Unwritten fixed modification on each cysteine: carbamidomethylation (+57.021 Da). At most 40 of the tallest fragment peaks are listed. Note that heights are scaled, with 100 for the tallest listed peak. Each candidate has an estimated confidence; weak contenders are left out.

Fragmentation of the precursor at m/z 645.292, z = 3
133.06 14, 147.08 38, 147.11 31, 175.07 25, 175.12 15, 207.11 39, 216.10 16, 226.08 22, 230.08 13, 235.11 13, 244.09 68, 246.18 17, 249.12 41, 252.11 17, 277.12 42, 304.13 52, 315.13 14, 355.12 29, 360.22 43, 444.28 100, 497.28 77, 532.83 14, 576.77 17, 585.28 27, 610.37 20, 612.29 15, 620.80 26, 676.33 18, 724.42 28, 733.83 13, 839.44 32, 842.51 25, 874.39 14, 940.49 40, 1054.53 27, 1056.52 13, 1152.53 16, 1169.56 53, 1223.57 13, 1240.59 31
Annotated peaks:
- 147.11: y1 +K
- 246.18: y2 +V
- 360.22: y3 +N
- 497.28: y4 +H
- 610.37: y5 +I
- 724.42: y6 +N
- 839.44: y7 +D
- 940.49: y8 +T
- 1054.53: y9 +N
- 1169.56: y10 +N[+0.9840]
- 585.28: y10^2
- 1240.59: y11 +A
- 620.80: y11^2
- 175.07: b2 +SS
- 1152.53: y10-17
- 576.77: y10-17^2
- 1223.57: y11-17
- 612.29: y11-17^2
- 733.83: y13-17^2
- 304.13: b3-18
- 147.08: a2
- 207.11: SF-28 internal
- 216.10: NT internal
- 230.08: N[+0.9840]N internal
- 235.11: SF internal
- 244.09: N[+0.9840]Q internal
- 249.12: FE-28 internal
- 252.11: HN internal
- 277.12: FE internal
- 315.13: N[+0.9840]QA internal
Candidates, best first: {"SSFEN[+0.9840]QAN[+0.9840]NTDNIHNVK": "tentative", "SSFENQ[+0.9840]AN[+0.9840]NTDNIHNVK": "doubtful", "SSFEN[+0.9840]QANN[+0.9840]TDNIHNVK": "doubtful", "SSFENQ[+0.9840]ANN[+0.9840]TDNIHNVK": "doubtful"}
Positional isomers that this scan does not fully resolve.

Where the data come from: Digestion protease: trypsin. MS used: Q Exactive.